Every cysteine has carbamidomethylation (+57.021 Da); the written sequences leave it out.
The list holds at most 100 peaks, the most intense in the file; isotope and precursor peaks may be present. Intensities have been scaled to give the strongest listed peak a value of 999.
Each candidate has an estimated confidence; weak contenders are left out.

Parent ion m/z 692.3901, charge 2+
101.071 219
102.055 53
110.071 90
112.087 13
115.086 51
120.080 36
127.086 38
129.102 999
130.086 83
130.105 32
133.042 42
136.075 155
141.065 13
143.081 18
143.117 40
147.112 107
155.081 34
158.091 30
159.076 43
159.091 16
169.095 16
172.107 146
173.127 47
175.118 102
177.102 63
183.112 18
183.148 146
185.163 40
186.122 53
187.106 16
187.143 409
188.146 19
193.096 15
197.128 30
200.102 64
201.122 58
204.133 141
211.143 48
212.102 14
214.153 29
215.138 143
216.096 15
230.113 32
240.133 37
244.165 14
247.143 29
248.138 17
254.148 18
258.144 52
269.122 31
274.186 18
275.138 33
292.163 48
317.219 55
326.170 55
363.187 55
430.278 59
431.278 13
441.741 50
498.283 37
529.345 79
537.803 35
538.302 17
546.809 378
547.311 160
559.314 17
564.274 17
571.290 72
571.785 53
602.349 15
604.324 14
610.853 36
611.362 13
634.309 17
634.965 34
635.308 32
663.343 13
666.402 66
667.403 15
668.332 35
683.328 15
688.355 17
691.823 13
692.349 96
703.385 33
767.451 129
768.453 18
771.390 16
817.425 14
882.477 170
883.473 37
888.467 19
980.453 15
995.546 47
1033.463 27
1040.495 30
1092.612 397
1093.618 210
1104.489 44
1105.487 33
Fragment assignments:
| m/z | ion |
|---|---|
| 1092.612 | y10 |
| 546.809 | y10²⁺ |
| 1093.618 | y10 iso1 |
| 882.477 | y8 |
| 547.311 | y10²⁺ iso1 |
| 136.075 | immonium Y |
| 767.451 | y7 |
| 175.118 | y1 |
| 110.071 | immonium H |
| 529.345 | y5 |
| 666.402 | y6 |
| 430.278 | y4 |
| 326.170 | internal-PID |
| 441.741 | y8²⁺ |
| 292.163 | b2 |
| 995.546 | y9 |
| 883.473 | y8 iso1 |
| 498.283 | y9²⁺ |
| 610.853 | y11²⁺ |
| 537.803 | y10-H2O²⁺ |
| 275.138 | b2-NH3 |
| 158.091 | y1-NH3 |
| 768.453 | y7 iso1 |
| 538.302 | y10-H2O²⁺ iso1 |
| 564.274 | internal-PIDTH |
| 602.349 | y11-NH3²⁺ |
| 667.403 | y6 iso1 |
| 112.087 | immonium R-NH3 |
| 431.278 | y4 iso1 |
| 663.343 | internal-PIDTHV |
ID: YKPIDTHVIAAR
Conf.: confident
Molecular formula: C63H102N18O17; Precursor error: -1.0 ppm; Explained intensity: 37%; Measured neutral mass: 1382.766 Da; Stretches of unproven order: I9-A11

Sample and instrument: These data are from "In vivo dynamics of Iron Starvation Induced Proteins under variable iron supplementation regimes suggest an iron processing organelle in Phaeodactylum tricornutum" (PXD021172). Sample source (organism): Phaeodactylum tricornutum. Experimental condition: material: cells. Digest: trypsin. Source instrument: Q Exactive Plus.